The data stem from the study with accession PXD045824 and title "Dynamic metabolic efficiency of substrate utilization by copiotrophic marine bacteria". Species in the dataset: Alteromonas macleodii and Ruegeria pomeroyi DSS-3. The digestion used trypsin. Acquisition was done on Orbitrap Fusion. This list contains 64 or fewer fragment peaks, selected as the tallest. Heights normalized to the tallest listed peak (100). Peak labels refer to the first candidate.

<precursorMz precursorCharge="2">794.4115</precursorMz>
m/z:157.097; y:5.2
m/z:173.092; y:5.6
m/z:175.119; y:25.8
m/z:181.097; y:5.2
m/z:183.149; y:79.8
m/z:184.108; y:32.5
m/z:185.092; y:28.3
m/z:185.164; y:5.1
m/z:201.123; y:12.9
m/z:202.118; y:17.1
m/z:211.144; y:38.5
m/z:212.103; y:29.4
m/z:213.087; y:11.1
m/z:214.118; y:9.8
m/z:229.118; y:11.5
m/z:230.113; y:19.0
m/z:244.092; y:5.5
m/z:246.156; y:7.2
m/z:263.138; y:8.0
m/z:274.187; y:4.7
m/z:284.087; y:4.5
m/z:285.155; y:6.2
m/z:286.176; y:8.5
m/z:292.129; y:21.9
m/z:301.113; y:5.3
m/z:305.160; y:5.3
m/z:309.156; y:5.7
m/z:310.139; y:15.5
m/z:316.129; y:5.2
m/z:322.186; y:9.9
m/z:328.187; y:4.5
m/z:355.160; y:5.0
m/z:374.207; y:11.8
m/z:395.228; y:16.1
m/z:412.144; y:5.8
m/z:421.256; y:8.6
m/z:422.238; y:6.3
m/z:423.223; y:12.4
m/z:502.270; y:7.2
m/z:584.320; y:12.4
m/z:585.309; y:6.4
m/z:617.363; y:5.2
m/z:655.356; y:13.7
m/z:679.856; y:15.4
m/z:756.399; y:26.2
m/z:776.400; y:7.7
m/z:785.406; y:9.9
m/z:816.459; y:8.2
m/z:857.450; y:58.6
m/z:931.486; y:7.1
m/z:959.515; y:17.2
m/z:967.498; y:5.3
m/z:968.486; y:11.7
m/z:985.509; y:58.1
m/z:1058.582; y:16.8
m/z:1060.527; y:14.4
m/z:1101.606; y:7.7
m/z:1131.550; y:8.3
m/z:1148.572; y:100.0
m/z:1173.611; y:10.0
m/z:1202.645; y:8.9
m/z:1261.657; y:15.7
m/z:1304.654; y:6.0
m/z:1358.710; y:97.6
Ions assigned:
  175.119 y1
  322.186 y2
  421.256 y3
  584.320 y4
  655.356 y5
  756.399 y6
  857.450 y7
  985.509 y8
  1148.572 y9
  1261.657 y10
  1358.710 y11
  679.856 y11++
  230.113 b2
  305.160 y2-NH3
  967.498 y8-H2O
  968.486 y8-NH3
  1131.550 y9-NH3
  212.103 b2-H2O
  213.087 b2-NH3
  309.156 b3-H2O
  310.139 b3-NH3
  422.238 b4-H2O
  423.223 b4-NH3
  202.118 a2
  785.406 parent-H2O++
  173.092 int. TA
  183.149 int. PI-CO
  211.144 int. PI
  263.138 int. YV
  292.129 int. YQ
  374.207 int. PIY
Assignment: QTPIYQTTAYVFR
Estimated probability: 0.99
Modified residues: none
Monoisotopic mass: 1586.8093 Da
Mass error: -0.5 ppm
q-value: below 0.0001
Source protein: O-acetylhomoserine aminocarboxypropyltransferase (SPO1431, Q5LTI3)
Protein positions: 28-40
Organism: Ruegeria pomeroyi